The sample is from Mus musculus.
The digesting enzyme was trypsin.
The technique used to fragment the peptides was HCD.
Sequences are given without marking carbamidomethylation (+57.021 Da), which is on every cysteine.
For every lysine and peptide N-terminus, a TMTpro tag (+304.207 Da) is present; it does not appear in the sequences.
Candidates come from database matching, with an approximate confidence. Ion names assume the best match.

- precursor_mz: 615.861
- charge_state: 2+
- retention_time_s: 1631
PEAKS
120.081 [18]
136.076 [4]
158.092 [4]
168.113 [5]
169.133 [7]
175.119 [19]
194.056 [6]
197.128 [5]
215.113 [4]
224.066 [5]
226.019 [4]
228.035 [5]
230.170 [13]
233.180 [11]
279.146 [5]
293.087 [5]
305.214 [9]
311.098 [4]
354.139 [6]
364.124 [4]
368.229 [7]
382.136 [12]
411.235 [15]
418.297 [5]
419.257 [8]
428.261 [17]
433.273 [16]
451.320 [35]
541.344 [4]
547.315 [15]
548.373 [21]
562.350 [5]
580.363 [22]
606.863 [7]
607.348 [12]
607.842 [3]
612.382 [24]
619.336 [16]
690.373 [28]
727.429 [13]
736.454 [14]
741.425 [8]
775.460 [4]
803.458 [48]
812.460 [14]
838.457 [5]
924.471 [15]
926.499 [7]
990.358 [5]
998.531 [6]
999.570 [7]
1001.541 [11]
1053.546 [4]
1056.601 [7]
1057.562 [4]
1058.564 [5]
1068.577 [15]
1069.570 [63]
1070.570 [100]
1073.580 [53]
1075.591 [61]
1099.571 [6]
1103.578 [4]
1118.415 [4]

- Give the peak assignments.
  175.119	y1 +R
428.261	y4 +PVG
541.344	y5 +L
612.382	y6 +A
741.425	y7 +E
812.460	y8 +A
419.257	b1 +N
619.336	b3 +AE
690.373	b4 +A
803.458	b5 +L
999.570	b7 +PV
1056.601	b8 +G
158.092	y1-17
215.113	y2-17
411.235	y4-17
775.460	a5
607.348	precursor-17^2
305.214	tag ion

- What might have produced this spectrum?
  NAEALPVGR [99%]